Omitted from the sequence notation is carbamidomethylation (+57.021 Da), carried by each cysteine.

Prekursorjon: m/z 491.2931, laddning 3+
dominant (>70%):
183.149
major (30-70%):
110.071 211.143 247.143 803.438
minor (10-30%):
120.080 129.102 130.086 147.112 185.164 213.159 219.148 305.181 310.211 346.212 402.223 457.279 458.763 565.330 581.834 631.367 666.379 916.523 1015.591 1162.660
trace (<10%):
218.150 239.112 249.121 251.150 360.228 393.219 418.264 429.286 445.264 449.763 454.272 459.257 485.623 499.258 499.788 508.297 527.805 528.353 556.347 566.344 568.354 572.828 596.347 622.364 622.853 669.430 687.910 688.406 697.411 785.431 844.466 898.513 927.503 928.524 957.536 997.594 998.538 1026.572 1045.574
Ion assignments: 147.112: y_1 +K, 218.150: y_2 +A, 305.181: y_3 +S, 418.264: y_4 +L, 565.330: y_5 +F, 666.379: y_6 +T, 803.438: y_7 +H, 402.223: y_7++, 916.523: y_8 +L, 458.763: y_8++, 1015.591: y_9 +V, 508.297: y_9++, 1162.660: y_10 +F, 581.834: y_10++, 631.367: y_11++ +V, 687.910: y_12++ +I, 211.143: b_2 +PI, 310.211: b_3 +V, 457.279: b_4 +F, 556.347: b_5 +V, 669.430: b_6 +L, 454.272: b_8++ +HT, 527.805: b_9++ +F, 129.102: y_1-H2O, 130.086: y_1-NH3, 785.431: y_7-H2O, 393.219: y_7-H2O++, 898.513: y_8-H2O, 449.763: y_8-H2O++, 499.788: y_9-NH3++, 572.828: y_10-H2O++, 622.364: y_11-H2O++, 622.853: y_11-NH3++, 445.264: b_8-H2O++, 183.149: a_2, 429.286: a_4, 528.353: a_5, 185.164: int. IV-CO, 213.159: int. IV, 219.148: int. VF-CO, 239.112: int. HT, 247.143: int. VF, 249.121: int. TF, 251.150: int. LH, 346.212: int. VFV, 360.228: int. IVF, 110.071: imm H, 120.080: imm F, 688.406: y_12++ iso1
Call: PIVFVLHTFLSAK
Estimated confidence: firm, 99%
PTMs: none
Elemental formula: C73H114N16O16
Error: -1.6 ppm
Bonds covered: 12 of 12
Neutral mass: 1470.857 Da
Order not shown by the fragments: none

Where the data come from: The sample analysed here came from Homo sapiens. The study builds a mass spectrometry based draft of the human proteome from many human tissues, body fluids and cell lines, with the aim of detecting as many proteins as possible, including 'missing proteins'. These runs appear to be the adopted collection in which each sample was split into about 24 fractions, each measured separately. Protein digestion was performed with trypsin. Tandem mass spectra were obtained by HCD.